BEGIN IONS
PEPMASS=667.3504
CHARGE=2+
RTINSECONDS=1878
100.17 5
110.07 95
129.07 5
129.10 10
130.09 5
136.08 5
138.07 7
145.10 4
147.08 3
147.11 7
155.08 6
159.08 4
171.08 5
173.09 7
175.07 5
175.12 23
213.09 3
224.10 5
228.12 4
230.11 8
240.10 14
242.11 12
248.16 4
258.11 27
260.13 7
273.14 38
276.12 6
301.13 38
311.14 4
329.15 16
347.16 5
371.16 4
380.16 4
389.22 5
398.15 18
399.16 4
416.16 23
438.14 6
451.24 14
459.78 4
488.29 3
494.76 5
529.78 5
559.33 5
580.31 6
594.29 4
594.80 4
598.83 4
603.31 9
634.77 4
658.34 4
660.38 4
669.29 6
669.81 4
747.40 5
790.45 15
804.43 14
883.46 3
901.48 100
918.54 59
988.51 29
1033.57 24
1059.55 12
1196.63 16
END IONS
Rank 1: unknown

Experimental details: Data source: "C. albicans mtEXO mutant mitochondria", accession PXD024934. The biological material was derived from Candida albicans. Digested with trypsin. The measurements used LTQ Orbitrap Elite as the mass spectrometer and HCD for fragmentation.